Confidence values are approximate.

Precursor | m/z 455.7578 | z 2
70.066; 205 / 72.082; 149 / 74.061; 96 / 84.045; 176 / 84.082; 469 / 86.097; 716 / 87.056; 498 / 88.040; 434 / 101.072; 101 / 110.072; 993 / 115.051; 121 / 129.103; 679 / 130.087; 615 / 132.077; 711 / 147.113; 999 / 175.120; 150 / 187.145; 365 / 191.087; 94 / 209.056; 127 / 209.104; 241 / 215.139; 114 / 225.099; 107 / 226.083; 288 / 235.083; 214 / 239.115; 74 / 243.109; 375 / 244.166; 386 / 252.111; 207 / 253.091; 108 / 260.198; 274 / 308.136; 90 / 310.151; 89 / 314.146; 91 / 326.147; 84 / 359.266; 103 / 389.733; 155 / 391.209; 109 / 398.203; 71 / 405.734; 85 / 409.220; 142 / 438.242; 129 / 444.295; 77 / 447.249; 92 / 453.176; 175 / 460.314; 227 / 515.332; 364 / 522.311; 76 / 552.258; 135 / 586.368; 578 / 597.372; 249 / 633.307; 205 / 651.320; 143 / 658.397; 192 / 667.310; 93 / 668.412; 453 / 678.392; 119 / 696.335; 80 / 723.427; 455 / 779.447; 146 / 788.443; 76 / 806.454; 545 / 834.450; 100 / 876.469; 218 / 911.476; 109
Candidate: NQAHTVIK (confidence 99%)
Modified residues: none; Theoretical neutral mass: 909.5032 Da; Mass error: -2.4 ppm; Cleavages seen: 6 of 7; Residues the ladder does not order: N1-Q2
Labelled peaks: 147.113 (y1) | 110.072 (immonium H) | 86.097 (immonium L/I) | 129.103 (y1-H2O) | 130.087 (y1-NH3) | 87.056 (a1) | 84.082 (immonium K-NH3) | 668.412 (y6) | 243.109 (b2) | 226.083 (b2-NH3) | 260.198 (y2) | 597.372 (y5) | 209.104 (int(AH)) | 460.314 (y4) | 633.307 (b6-H2O) | 84.045 (immonium Q-NH3) | 389.733 (y7-H2O++) | 72.082 (immonium V) | 779.447 (y7-NH3) | 651.320 (b6) | 409.220 (int(AHTV)) | 552.258 (b5) | 225.099 (b2-H2O) | 359.266 (y3) | 101.072 (immonium Q) | 74.061 (immonium T) | 447.249 (precursor-NH3++) | 314.146 (b3) | 310.151 (int(AHT)) | 239.115 (int(HT))

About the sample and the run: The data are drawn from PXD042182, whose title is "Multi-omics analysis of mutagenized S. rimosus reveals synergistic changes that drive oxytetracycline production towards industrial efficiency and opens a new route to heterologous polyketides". Source species: Streptomyces rimosus subsp. rimosus. Conditions of this sample: material: cells. Cleaved with trypsin. Instrument | Q Exactive HF. Charge deconvolution was applied to those fragments whose charge was readable.